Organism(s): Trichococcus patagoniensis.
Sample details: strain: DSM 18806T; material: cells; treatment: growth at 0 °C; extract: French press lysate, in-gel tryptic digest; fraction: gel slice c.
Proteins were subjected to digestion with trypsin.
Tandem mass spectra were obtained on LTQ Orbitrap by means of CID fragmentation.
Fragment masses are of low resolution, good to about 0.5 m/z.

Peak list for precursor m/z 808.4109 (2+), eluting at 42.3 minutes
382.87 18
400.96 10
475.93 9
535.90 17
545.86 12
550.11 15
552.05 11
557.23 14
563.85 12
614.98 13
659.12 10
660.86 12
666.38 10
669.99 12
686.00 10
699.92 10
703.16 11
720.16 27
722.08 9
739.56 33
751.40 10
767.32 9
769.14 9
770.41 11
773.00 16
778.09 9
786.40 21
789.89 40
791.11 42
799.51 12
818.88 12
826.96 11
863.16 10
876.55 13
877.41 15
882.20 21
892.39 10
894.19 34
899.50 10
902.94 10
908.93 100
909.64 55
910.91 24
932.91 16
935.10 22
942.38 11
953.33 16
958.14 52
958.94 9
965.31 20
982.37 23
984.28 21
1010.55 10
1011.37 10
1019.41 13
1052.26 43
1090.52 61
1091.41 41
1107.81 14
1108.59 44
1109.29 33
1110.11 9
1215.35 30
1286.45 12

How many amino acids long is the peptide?
Residue count: 15.

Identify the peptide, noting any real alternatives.
ESLAYSASSGLDFLR [almost certain]

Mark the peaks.
550.11 -> y4, 720.16 -> y6 +GL, 894.19 -> y8 +SS, 965.31 -> y9 +A, 1052.26 -> y10 +S, 1215.35 -> y11 +Y, 1286.45 -> y12 +A, 400.96 -> b4, 722.08 -> b7 +YSA, 953.33 -> b10 +SSG, 703.16 -> y6-NH3, 382.87 -> b4-H2O, 791.11 -> b8-H2O, 935.10 -> b10-H2O, 799.51 -> parent-H2O^2

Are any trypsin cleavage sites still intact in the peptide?
Zero.